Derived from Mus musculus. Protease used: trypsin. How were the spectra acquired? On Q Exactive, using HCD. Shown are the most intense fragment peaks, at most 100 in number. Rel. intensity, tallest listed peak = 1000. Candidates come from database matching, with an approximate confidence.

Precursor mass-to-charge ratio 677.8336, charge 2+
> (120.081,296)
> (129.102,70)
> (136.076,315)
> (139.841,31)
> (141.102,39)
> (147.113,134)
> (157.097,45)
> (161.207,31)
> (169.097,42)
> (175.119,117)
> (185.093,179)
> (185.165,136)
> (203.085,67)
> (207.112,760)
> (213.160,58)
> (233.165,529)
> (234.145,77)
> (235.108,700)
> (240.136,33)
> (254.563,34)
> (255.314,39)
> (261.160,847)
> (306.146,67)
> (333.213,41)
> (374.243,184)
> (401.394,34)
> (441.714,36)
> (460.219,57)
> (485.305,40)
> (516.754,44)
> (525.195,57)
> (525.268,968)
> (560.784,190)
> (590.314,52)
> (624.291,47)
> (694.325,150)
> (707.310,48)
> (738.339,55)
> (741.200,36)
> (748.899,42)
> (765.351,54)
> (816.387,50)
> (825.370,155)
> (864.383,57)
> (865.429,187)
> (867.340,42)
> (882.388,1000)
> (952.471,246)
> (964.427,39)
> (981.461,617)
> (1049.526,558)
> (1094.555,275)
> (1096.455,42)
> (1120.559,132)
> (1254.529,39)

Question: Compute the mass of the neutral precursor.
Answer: That works out to 1353.653 Da: (m/z − 1.00728) × 2.

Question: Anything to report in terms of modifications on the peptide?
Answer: No, there is none to report.

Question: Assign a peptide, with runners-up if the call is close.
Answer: {"AYAPSFQQEVSK": "90%"}

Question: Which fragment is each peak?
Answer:
- y1, 147.113
- y2, 234.145
- y3, 333.213
- y5, 590.314
- y7, 865.429
- y8, 952.471
- y9, 1049.526
- y9^2, 525.268
- y10, 1120.559
- y10^2, 560.784
- b2, 235.108
- b3, 306.146
- b7, 765.351
- y1-18, 129.102
- y9-17^2, 516.754
- a2, 207.112
- internal AP-28, 141.102
- internal PS-28, 157.097
- internal AP, 169.097
- internal PS, 185.093
- internal PSFQ, 460.219
- F immonium, 120.081
- Y immonium, 136.076
Probably co-isolated: LFIVGSNSSSSTR, charge 2, m/z 677.85; its peaks: y1 175.119, b2 261.160, b3 374.243, y6 624.291, y7 738.339, y8 825.370, y9 882.388, y10 981.461